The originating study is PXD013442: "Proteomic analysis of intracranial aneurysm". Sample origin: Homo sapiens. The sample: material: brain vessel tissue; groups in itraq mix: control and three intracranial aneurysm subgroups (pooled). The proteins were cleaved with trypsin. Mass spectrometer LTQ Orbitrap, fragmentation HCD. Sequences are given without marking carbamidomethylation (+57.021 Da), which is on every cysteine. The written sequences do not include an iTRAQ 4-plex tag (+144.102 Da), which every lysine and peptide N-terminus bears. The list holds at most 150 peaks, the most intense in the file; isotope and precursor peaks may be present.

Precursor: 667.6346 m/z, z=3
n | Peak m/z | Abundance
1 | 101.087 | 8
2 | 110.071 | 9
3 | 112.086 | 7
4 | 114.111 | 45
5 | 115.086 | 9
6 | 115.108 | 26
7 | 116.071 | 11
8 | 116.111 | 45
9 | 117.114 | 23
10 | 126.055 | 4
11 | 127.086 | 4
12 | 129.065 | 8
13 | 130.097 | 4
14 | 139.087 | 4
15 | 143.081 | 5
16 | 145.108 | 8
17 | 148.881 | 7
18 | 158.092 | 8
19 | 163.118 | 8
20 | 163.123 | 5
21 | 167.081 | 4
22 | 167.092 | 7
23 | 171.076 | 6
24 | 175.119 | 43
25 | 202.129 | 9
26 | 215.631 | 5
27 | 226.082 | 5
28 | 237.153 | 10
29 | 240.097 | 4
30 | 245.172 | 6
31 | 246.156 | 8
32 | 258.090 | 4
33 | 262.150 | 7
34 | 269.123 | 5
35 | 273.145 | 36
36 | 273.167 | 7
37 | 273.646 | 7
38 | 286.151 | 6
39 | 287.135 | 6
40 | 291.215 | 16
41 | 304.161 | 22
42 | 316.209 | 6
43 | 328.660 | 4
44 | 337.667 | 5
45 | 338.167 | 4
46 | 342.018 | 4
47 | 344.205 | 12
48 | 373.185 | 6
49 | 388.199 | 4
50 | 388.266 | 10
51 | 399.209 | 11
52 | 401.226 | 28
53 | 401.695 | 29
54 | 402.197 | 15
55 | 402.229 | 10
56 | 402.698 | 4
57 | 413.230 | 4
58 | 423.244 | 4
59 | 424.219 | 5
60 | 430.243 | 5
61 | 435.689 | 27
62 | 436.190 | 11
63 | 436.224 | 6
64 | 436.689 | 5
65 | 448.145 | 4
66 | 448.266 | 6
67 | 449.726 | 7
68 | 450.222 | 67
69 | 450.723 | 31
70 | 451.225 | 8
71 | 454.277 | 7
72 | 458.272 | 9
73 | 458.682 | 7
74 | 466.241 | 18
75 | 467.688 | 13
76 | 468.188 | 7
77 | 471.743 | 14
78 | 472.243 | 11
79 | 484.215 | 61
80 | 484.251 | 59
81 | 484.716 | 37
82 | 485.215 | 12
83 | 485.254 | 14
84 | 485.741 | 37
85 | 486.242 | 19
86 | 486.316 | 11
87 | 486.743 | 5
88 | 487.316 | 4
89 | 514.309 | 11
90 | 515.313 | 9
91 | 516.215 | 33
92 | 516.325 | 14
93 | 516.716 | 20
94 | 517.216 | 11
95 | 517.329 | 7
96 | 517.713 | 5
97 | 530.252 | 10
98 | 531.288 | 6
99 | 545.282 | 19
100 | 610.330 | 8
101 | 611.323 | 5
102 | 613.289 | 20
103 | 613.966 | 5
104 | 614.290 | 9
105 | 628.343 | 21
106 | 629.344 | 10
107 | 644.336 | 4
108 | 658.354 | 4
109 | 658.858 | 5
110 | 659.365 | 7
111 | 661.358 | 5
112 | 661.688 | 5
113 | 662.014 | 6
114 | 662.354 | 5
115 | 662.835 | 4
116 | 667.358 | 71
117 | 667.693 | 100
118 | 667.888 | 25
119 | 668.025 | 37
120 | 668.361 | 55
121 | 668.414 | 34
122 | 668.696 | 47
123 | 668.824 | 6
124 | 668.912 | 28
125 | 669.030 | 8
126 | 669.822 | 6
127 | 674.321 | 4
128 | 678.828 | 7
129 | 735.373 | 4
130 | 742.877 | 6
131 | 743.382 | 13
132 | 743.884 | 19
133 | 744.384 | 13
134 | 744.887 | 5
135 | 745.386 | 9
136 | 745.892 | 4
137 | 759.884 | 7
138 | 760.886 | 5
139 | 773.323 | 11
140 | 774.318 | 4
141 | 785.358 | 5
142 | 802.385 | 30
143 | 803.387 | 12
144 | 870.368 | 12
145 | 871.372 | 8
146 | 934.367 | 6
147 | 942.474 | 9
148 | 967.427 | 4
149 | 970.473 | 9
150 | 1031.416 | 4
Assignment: ERDEAGPAPPCM[Oxidation]MHSR
Estimated probability: 95%
PTMs: oxidation on M12; Elemental formula: C77[13C]3H129N26[15N]O27S3; Theoretical neutral mass: 1999.8784 Da; Error: +1.8 ppm; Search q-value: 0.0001; Protein match: Tubulointerstitial nephritis antigen-like (TINAGL1, Q9GZM7); Residues: 299-314; Taxon: Homo sapiens; Precursor neutral mass: 1999.882 Da
Marked peaks:
* 450.222 = b7(2+)
* 484.215 = y8-CH4SO(2+)
* 116.111 = tag reporter
* 114.111 = tag reporter
* 175.119 = y1
* 485.741 = b8(2+)
* 484.716 = y8-CH4SO(2+) M+1
* 273.145 = b3(2+)
* 516.215 = y8(2+)
* 450.723 = b7(2+) M+1
* 802.385 = b6
* 401.695 = b6(2+)
* 435.689 = y7-CH4SO(2+)
* 115.108 = tag reporter
* 117.114 = tag reporter
* 613.289 = y5-CH4SO
* 516.716 = y8(2+) M+1
* 486.242 = b8(2+) M+1
* 545.282 = b3
* 402.197 = b6(2+) M+1
* 467.688 = y7(2+)
* 803.387 = b6 M+1
* 485.215 = y8-CH4SO(2+) M+2
* 870.368 = b14(2+)
* 773.323 = y6-CH4SO
* 517.216 = y8(2+) M+2
* 399.209 = y3
* 436.190 = y7-CH4SO(2+) M+1
* 530.252 = y4
* 970.473 = b8
* 110.071 = Imm-H
* 614.290 = y5-CH4SO M+1
* 942.474 = a8
* 451.225 = b7(2+) M+2
* 158.092 = y1-NH3
* 246.156 = a1
* 145.108 = whole tag
* 273.646 = b3(2+) M+1
* 468.188 = y7(2+) M+1
* 458.682 = y7-H2O(2+)
* 262.150 = y2
* 112.086 = Imm-R-NH3
* 934.367 = y7
* 373.185 = b5(2+)
* 215.631 = b2(2+)
* 517.713 = y8(2+) M+3
* 337.667 = b4(2+)
* 436.689 = y7-CH4SO(2+) M+2
* 785.358 = b6-NH3
* 486.743 = b8(2+) M+2
* 1031.416 = y8
* 338.167 = b4(2+) M+1
* 413.230 = b2-NH3
* 674.321 = b4
* 328.660 = b4-H2O(2+)
* 402.698 = b6(2+) M+2
* 967.427 = y8-CH4SO